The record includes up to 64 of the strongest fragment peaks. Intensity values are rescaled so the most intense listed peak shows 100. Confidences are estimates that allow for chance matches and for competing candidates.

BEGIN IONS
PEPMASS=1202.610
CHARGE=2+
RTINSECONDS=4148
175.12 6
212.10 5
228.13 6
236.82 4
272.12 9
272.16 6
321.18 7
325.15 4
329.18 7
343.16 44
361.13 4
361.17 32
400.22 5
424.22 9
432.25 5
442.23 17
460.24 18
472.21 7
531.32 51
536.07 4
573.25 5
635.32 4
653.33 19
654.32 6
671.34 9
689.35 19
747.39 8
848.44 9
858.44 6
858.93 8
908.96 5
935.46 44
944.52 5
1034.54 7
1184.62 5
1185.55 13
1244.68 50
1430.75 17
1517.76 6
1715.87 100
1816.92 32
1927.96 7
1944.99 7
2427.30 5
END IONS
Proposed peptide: STTAVQTPTSGEPLVSTSEPLSSK
Match probability: 0.99
Bonds covered: 13 of 23 | Protein: Leukosialin (SPN, P16150) | Position in protein: 20-43 | Taxon: Homo sapiens | Neutral mass: 2403.205 Da | Stretches of unproven order: S1-A4, P8-T9, G11-E12, P13-L14, S18-E19, P20-L21, S22-K24
Assigned peaks:
321.18,y3
531.32,y5
747.39,y7
848.44,y8
935.46,y9
1034.54,y10
1244.68,y12
1430.75,y14
1517.76,y15
1715.87,y17
858.44,y17²⁺
1816.92,y18
908.96,y18²⁺
1944.99,y19
361.17,b4
460.24,b5
689.35,b7
1927.96,y19-NH3
272.12,b3-H2O
343.16,b4-H2O
442.23,b5-H2O
671.34,b7-H2O
432.25,a5
228.13,internal VQ
329.18,internal VQT
400.22,internal TAVQ
472.21,internal PTSGE

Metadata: The specimen is from Homo sapiens. The sample: material: erythroid cells differentiated from umbilical cord blood; fraction: SCX fraction 2; method: label-free, Q Exactive. Spectra were acquired by HCD fragmentation.